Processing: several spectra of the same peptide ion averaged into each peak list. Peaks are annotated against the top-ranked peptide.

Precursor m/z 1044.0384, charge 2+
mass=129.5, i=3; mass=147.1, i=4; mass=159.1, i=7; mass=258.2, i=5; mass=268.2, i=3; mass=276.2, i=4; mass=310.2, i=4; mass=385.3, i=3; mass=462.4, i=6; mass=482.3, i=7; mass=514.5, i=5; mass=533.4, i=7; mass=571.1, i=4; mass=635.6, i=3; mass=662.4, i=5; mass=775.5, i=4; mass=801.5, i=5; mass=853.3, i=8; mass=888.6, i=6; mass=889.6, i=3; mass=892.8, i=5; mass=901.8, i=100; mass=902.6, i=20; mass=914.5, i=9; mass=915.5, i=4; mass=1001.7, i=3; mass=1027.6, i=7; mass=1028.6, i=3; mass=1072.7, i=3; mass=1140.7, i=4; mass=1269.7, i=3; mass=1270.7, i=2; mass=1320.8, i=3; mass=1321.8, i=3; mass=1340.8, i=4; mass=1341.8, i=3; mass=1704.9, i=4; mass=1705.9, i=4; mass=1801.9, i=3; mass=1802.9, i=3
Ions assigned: y1 147.1; y2 276.2; y4 533.4; y5 662.4; y6 775.5; y7 888.6; y8 1001.7; y9 1072.7; y11 1320.8; y15 1704.9; y15 2+ 853.3; y16 1801.9; y16 2+ 901.8; b3-H2O 268.2; imm(W) 159.1; y7 iso1 889.6; y11 iso1 1321.8; y15 iso1 1705.9; y16 iso1 1802.9
Interpretation: ATIPPDGDTFAILLEAWEK (confident)
Modified residues: none
Formula: C97H147N21O30
Monoisotopic mass: 2086.0623 Da
Explained intensity: 62%
Bond coverage: 11 of 18
Residues whose order the peaks leave open: A1-I3, P5-D8, T9-F10, A16-W17

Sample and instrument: Sample origin: Zea mays. Frag. method: HCD. Low-resolution MS/MS; allow 0.5 m/z on fragment masses.